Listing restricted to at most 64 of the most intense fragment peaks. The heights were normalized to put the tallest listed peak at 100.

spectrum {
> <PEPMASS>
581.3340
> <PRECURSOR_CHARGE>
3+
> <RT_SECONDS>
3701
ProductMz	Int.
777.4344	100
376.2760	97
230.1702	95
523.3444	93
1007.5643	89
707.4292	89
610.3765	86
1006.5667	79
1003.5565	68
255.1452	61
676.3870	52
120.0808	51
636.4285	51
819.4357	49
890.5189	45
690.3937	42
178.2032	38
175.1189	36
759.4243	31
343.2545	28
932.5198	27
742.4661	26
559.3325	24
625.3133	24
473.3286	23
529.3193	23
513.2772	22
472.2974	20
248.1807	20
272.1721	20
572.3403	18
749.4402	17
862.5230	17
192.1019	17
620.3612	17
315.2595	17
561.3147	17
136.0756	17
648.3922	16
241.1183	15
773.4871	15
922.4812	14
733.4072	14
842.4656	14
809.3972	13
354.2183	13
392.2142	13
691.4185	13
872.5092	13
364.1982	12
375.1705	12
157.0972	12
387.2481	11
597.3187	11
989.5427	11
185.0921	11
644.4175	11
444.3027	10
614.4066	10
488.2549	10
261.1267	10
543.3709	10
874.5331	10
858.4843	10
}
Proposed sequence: M(ox)LNIHPSLLPSFK(tmt)
Certainty: 0.99
PTMs: oxidation on M1 and a TMT 6/10/11-plex tag on K13 | Calculated mass: 1740.9800 Da | Mass error: +0.1 ppm | Bonds covered: 10 of 12 | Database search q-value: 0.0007 | Protein: Trifunctional purine biosynthetic protein adenosine-3 (Gart, Q64737) | Protein's organism: Mus musculus | Neutral mass: 1740.980 Da | Order taken from the database: M1-L2, P6-S7
Marked peaks:
  376.28 y1
  230.17 tag ion
  523.34 y2
  707.43 y4
  610.38 y3
  120.08 imm F
  625.31 b5
  561.31 b5-CH4SO
  922.48 b8
  809.40 b7
  354.22 y4++
  375.17 b3
  597.32 a5
  488.25 b4
  261.13 b2
  858.48 b8-CH4SO

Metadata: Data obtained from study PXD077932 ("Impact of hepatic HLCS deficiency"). Source species: Mus musculus. Recorded for this sample: run type: fraction series; material: liver; genotype: Hlcs floxed; time: 24 h fasted; tmt mix: eGFP-injected control and iCre-injected Hlcs liver knockout; fraction: 9. The proteins had been digested by trypsin. Fragment spectra were generated by HCD and measured on Orbitrap Fusion Lumos.